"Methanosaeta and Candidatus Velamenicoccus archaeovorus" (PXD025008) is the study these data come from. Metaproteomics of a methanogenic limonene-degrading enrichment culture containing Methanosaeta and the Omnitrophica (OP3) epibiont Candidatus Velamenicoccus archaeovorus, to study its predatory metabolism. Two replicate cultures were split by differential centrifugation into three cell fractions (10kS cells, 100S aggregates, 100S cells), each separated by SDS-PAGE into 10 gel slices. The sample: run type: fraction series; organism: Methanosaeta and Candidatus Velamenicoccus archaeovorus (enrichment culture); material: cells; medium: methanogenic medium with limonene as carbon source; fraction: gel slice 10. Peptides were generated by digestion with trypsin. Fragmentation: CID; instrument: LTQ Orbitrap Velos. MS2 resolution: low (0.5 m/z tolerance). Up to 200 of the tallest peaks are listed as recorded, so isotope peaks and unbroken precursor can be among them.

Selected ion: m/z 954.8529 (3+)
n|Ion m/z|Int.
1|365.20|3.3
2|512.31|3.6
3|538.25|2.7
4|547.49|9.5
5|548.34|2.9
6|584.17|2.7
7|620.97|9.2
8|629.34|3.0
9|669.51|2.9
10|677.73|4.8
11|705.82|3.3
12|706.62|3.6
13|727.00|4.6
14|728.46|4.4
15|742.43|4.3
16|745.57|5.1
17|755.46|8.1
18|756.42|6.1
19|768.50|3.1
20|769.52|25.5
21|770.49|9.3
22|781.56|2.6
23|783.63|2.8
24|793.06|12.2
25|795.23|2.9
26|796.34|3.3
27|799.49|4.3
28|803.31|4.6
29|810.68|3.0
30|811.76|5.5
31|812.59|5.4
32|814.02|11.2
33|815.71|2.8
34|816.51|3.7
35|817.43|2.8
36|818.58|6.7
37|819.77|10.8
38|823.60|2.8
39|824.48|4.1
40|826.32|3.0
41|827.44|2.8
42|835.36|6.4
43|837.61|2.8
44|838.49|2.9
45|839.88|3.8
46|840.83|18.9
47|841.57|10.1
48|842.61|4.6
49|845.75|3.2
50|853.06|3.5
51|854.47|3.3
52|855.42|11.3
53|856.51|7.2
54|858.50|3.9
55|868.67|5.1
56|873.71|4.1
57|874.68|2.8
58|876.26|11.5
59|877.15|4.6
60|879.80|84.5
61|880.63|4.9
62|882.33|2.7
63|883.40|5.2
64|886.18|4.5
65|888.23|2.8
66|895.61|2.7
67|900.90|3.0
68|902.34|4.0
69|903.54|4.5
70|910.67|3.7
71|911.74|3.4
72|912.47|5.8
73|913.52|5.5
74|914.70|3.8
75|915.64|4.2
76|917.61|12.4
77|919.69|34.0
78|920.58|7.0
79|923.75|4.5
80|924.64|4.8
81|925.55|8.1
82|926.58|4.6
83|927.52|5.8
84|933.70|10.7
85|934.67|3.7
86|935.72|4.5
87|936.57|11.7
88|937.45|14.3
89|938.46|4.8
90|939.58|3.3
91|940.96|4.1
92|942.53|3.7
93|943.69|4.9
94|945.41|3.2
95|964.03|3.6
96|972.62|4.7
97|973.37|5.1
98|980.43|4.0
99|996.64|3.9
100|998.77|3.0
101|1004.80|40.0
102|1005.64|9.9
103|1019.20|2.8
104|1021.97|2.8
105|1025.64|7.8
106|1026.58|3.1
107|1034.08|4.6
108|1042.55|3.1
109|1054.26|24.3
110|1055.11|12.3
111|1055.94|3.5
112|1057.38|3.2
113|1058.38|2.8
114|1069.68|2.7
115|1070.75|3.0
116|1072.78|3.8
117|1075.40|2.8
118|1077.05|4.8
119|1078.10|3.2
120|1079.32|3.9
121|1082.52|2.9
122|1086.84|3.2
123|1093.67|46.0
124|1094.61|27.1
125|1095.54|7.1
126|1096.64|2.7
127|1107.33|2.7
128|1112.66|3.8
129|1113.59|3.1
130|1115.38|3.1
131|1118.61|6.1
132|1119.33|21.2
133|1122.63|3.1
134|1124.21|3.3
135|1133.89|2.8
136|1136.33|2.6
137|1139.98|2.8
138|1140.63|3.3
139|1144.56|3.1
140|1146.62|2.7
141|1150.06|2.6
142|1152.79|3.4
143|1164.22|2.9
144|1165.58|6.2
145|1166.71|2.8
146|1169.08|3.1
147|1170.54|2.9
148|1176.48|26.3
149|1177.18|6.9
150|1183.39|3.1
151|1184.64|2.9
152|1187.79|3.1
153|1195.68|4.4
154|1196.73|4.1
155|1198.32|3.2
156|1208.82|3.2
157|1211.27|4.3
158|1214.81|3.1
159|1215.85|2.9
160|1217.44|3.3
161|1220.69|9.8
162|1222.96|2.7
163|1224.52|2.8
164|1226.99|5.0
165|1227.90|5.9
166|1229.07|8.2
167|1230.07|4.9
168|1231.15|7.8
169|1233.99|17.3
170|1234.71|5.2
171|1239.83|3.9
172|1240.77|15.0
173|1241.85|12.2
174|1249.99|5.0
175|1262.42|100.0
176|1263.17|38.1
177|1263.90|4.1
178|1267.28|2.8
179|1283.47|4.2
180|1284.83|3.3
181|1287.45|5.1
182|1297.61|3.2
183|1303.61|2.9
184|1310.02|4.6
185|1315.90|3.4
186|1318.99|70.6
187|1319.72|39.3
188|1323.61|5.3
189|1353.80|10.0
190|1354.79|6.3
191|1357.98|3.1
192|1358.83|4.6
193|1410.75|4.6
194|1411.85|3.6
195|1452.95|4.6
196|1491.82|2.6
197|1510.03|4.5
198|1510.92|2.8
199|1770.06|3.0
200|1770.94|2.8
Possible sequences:
* LLIGDDEVVASAGGLVIM(+15.99)PAGVPHAVFAK (99%)
Monoisotopic mass: 2861.5361 Da | Error: +0.3 ppm | Explained intensity: 46%
Peak annotations:
* 365.20 = y3
* 512.31 = b5
* 547.49 = y11^2
* 620.97 = y12^2 or b13^2
* 755.46 = b16^2
* 769.52 = y7
* 770.49 = y7 iso1
* 840.83 = y17^2
* 855.42 = b8
* 856.51 = b8 iso1
* 868.67 = y8
* 876.26 = y18^2
* 879.80 = y27^3
* 917.61 = y28^3
* 919.69 = y19^2
* 925.55 = y9
* 936.57 = b9-H2O
* 996.64 = y10
* 1004.80 = y21^2
* 1025.64 = b10
* 1026.58 = b10 iso1
* 1054.26 = y22^2
* 1093.67 = y11
* 1112.66 = b11
* 1113.59 = b11 iso1
* 1176.48 = y24^2
* 1233.99 = y25^2
* 1240.77 = y12
* 1241.85 = y12 iso1
* 1262.42 = y26^2
* 1318.99 = y27^2
* 1353.80 = y13
* 1354.79 = y13 iso1
* 1410.75 = b15
* 1411.85 = b15 iso1
* 1452.95 = y14
* 1770.06 = b18
* 1770.94 = b18 iso1